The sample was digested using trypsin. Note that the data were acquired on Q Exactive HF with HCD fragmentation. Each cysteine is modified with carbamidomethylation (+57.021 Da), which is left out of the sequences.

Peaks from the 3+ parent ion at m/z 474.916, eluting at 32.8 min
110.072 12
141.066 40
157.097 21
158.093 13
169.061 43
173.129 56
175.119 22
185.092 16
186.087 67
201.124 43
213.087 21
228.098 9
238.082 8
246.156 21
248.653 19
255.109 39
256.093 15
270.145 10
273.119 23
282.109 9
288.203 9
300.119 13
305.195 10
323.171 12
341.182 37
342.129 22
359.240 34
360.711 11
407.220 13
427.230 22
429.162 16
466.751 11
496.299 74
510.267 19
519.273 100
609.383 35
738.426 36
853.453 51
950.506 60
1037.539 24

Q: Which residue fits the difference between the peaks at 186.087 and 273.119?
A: Subtraction gives 87.032, which matches the residue mass of serine (S) (87.032).

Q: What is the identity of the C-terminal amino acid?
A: R (arginine).

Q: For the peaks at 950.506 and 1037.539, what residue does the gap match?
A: Observed difference: 87.033. Matching residue: serine (S). Residue mass: 87.032.

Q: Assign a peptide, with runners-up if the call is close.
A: ANSLSPDEIHLAR
Estimated confidence: 99%

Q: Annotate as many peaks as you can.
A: immonium H (110.072) | int SP-28 (157.097) | a2 (158.093) | b2-17 (169.061) | int SL-28 (173.129) | y1 (175.119) | int SP (185.092) | b2 (186.087) | int SL (201.124) | int PD (213.087) | y2 (246.156) | y4^2 (248.653) | b3-18 (255.109) | b3-17 (256.093) | b3 (273.119) | int SPD-18 (282.109) | int SPD (300.119) | y5^2 (305.195) | int PDE (342.129) | y3 (359.240) | y6-18^2 (360.711) | y7^2 (427.230) | int SPDE (429.162) | y8-18^2 (466.751) | y4 (496.299) | y9-18^2 (510.267) | y9^2 (519.273) | y5 (609.383) | y6 (738.426) | y7 (853.453) | y8 (950.506) | y9 (1037.539)

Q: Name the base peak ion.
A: That's y9^2 at m/z 519.273, in other words the last 9 residues (SPDEIHLAR), charge 2+.

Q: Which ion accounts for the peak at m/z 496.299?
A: That's y4 at m/z 496.299, in other words the last 4 residues (HLAR), charge 1+.

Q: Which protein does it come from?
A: General secretion pathway protein E (gspE, Q55155), residues 540 to 552.

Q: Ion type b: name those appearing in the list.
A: b2 and b3.